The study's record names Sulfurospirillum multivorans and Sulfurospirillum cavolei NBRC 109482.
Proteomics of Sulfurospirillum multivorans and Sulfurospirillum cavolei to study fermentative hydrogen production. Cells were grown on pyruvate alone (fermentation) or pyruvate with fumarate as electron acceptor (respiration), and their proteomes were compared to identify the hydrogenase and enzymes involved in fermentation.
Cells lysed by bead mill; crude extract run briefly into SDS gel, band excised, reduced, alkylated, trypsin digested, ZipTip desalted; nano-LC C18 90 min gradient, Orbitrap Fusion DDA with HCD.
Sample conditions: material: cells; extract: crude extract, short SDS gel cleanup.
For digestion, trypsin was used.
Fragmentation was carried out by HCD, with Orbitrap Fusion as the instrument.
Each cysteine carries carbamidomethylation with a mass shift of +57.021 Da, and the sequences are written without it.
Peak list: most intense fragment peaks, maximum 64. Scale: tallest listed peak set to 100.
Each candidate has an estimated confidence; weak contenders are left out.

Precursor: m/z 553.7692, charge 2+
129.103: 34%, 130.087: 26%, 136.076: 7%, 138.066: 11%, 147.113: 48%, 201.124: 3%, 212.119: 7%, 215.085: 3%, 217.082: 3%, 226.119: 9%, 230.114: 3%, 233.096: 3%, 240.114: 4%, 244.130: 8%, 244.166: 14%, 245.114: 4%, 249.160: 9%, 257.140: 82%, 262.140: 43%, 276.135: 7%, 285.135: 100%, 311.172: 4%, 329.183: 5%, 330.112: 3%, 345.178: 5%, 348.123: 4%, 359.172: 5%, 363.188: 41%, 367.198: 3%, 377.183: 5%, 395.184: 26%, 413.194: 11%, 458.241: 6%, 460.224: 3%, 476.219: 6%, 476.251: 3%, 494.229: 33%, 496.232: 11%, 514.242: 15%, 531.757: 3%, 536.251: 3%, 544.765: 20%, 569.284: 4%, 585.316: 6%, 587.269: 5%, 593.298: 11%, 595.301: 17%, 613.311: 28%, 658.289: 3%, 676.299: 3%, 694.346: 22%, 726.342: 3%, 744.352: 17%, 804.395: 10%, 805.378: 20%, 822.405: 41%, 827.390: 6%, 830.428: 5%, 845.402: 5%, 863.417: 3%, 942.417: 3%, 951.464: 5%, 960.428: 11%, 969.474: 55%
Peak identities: y1+ +K (147.113), y2+ +D (262.140), y3+ +T (363.188), y4+ +M (494.229), y5+ +V (593.298), y6+ +T (694.346), y7+ +Q (822.405), y8+ +F (969.474), b2+ +HF (285.135), b3+ +Q (413.194), b4+ +T (514.242), b5+ +V (613.311), b6+ +M (744.352), b7+ +T (845.402), b8+ +D (960.428), y1-H2O+ (129.103), y1-NH3+ (130.087), y2-H2O+ (244.130), y2-NH3+ (245.114), y3-H2O+ (345.178), y4-H2O+ (476.219), y7-H2O+ (804.395), y7-NH3+ (805.378), y8-H2O+ (951.464), b3-H2O+ (395.184), b4-H2O+ (496.232), b5-H2O+ (595.301), b6-H2O+ (726.342), b7-H2O+ (827.390), b8-H2O+ (942.417), a2+ (257.140), a5+ (585.316), precursor-H2O++ (544.765), int. TV (201.124), int. MT-H2O (215.085), int. TD (217.082), int. QT (230.114), int. MT (233.096), int. FQ (276.135), int. QTV-H2O (311.172), int. QTV (329.183), int. MTD-H2O (330.112), int. MTD (348.123), int. FQT-H2O (359.172), int. FQT (377.183), int. QTVM (460.224), int. FQTV (476.251)
Suggested sequence: HFQTVMTDK, probability 99%
Mods: none
Molecular formula: C48H75N13O15S
Calculated mass: 1105.5226 Da
Precursor error: +1.1 ppm
Share of listed intensity explained: 90%
Backbone bonds with an ion: 8 of 8
Organism: Sulfurospirillum multivorans
Neutral mass: 1105.524 Da
Residues the ladder does not order: none